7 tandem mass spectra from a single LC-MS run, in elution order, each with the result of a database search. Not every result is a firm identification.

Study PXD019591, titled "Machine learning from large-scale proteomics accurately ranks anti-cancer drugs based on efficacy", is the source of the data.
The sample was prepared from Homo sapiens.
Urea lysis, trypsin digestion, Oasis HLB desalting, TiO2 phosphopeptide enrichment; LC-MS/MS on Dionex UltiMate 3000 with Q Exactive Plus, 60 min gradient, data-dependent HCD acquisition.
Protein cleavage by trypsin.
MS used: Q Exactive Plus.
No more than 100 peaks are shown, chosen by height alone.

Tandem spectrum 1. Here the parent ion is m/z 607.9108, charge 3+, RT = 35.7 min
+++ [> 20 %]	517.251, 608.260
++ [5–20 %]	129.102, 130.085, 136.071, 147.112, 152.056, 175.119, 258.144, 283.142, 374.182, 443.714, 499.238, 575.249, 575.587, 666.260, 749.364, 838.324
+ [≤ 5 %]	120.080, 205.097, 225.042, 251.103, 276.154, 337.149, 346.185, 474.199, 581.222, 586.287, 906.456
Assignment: SYS[Phospho]C[Carbamidomethyl]QVMHEGSTVEK
Confidence in the match: low, 50%
Competing matches: S[Phospho]YSC[Carbamidomethyl]QVMHEGSTVEK, very low, 35%
Measured neutral mass: 1820.711 Da
Fragment annotation (best match): 129.102 is y1-H2O, 130.085 is y1-NH3, 147.112 is y1, 251.103 is b2, 258.144 is y2-H2O, 276.154 is y2, 443.714 is y8++, 575.249 is prec-H3PO4+++, 575.587 is prec-H3PO4+++ isotope, 581.222 is b10-H3PO4++, 749.364 is y7

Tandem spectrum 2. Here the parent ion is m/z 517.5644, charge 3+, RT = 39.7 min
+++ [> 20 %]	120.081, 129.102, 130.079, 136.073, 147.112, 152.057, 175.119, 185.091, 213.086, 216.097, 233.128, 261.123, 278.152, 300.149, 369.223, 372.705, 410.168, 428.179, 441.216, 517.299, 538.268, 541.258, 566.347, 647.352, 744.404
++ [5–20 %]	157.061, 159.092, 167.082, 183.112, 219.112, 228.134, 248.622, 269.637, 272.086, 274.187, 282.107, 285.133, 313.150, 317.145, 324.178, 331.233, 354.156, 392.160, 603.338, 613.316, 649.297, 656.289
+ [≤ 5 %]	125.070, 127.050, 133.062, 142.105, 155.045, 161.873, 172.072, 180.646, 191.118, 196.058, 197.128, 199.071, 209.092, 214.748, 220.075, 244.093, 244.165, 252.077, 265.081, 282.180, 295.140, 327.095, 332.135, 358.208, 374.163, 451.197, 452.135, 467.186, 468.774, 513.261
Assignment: DPSQIDNNEPYMK
Confidence in the match: very high, 99%
Measured neutral mass: 1549.671 Da
Fragment annotation: 129.102 is y1-H2O, 136.073 is imm Y, 147.112 is y1, 185.091 is a2, 213.086 is b2, 216.097 is int. SQ, 244.093 is int. NE, 261.123 is y2-NH3, 269.637 is y4++, 278.152 is y2, 282.107 is b3-H2O, 295.140 is int. PSQ-H2O, 313.150 is int. PSQ, 392.160 is int. PYM, 410.168 is b4-H2O, 428.179 is b4, 441.216 is y3, 538.268 is y4, 541.258 is b5, 649.297 is y5-H2O, 656.289 is b6

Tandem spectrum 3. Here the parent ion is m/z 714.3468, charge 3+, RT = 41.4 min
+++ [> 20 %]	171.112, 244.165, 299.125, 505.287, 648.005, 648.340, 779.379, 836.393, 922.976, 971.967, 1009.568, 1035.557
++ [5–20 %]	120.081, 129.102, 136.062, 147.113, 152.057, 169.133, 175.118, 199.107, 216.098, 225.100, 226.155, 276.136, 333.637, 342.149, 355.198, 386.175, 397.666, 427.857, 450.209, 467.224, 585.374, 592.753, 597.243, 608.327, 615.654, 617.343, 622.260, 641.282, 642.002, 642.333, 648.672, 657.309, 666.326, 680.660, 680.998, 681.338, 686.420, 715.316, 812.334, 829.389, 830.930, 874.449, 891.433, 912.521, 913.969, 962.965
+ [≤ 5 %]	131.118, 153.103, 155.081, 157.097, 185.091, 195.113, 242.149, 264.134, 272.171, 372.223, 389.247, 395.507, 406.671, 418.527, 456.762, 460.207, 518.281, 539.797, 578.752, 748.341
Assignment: TPPSTTVGSHS[Phospho]PPETPVLTR
Confidence in the match: high, 90%
Competing matches: TPPSTT[Phospho]VGSHSPPETPVLTR, very low, 5%
Measured neutral mass: 2140.019 Da
Fragment annotation (best match): 129.102 is int. VG-CO, 157.097 is int. VG, 171.112 is a2, 175.118 is y1, 185.091 is int. PS, 195.113 is int. PP, 199.107 is b2, 225.100 is int. SH, 372.223 is y3-NH3, 389.247 is y3, 456.762 is y8++, 505.287 is y9++, 539.797 is y10-H3PO4++, 585.374 is y5, 608.327 is y11-H3PO4++, 657.309 is y11++, 680.660 is y19+++, 680.998 is y19+++ isotope, 681.338 is y19+++ 2nd isotope, 686.420 is y6, 829.389 is y15++, 830.930 is y16-H3PO4++, 874.449 is y17-H3PO4++, 912.521 is y8, 922.976 is y18-H3PO4++, 962.965 is y18-H2O++, 971.967 is y18++, 1009.568 is y9

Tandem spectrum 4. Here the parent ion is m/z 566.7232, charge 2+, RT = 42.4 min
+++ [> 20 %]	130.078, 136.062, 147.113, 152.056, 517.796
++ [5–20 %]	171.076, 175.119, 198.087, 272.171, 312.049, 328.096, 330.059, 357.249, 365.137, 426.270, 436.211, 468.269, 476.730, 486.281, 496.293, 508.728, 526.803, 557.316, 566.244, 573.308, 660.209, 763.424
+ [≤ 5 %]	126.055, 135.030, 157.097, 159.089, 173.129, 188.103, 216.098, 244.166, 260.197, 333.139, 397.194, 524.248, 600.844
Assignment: QSMDM[Oxidation]S[Phospho]PIK
Confidence in the match: low, 45%
Competing matches: QSM[Oxidation]DMS[Phospho]PIK, low, 45%
Measured neutral mass: 1131.432 Da
Fragment annotation (best match): 147.113 is y1, 188.103 is a2, 198.087 is b2-H2O, 216.098 is b2, 260.197 is y2, 357.249 is y3, 426.270 is y4-H3PO4, 524.248 is y4, 573.308 is y5-H3PO4

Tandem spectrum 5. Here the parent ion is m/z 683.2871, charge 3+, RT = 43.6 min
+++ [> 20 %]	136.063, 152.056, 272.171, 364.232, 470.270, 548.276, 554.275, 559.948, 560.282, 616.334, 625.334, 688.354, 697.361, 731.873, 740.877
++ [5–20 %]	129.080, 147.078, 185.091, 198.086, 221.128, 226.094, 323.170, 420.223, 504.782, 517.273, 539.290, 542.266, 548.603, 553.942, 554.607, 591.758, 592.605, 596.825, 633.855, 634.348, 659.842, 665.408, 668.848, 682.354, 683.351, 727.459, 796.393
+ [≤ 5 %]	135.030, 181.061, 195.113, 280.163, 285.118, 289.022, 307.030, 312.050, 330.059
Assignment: S[Phospho]SSQSGSGPSS[Phospho]PDSVLRPR
Confidence in the match: low, 50%
Competing matches: SS[Phospho]SQSGSGPSS[Phospho]PDSVLRPR, very low, 25%; SSS[Phospho]QSGSGPSS[Phospho]PDSVLRPR, very low, 20%
Measured neutral mass: 2046.839 Da
Fragment annotation (best match): 272.171 is y2, 364.232 is y6++, 470.270 is y8++, 504.782 is y9-H3PO4++, 596.825 is y11-H3PO4++, 625.334 is y12-H3PO4++, 668.848 is y13-H3PO4++, 697.361 is y14-H3PO4++, 727.459 is y6, 740.877 is y15-H3PO4++

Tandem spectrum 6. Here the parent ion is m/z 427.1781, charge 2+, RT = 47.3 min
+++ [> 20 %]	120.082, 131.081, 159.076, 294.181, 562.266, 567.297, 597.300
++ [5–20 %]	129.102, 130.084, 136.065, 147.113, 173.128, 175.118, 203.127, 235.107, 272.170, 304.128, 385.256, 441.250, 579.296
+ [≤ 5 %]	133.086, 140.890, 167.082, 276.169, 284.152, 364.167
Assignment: SAS[Phospho]SFFK
Confidence in the match: moderate, 70%
Competing matches: SASS[Phospho]FFK, very low, 30%
Measured neutral mass: 852.342 Da
Fragment annotation (best match): 120.082 is imm F, 129.102 is y1-H2O, 130.084 is y1-NH3, 131.081 is a2, 147.113 is y1, 159.076 is b2, 235.107 is int. SF, 276.169 is y2-H2O, 294.181 is y2, 441.250 is y3, 597.300 is y5-H3PO4

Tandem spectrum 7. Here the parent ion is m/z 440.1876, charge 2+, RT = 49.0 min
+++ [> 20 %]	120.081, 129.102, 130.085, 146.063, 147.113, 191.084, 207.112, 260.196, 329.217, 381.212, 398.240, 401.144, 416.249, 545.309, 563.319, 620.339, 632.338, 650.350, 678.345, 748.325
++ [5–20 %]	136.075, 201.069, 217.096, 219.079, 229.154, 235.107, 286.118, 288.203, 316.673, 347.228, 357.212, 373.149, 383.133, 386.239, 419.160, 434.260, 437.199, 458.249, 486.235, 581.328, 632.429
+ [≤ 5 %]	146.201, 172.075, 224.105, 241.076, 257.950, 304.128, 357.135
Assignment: MS[Phospho]FSSLK
Confidence in the match: high, 95%
Measured neutral mass: 878.361 Da
Fragment annotation: 120.081 is imm F, 129.102 is y1-H2O, 130.085 is y1-NH3, 147.113 is y1, 201.069 is b2-H3PO4, 260.196 is y2, 329.217 is y3-H2O, 347.228 is y3, 416.249 is y4-H2O, 434.260 is y4, 563.319 is y5-H2O, 581.328 is y5, 650.350 is y6-H3PO4, 748.325 is y6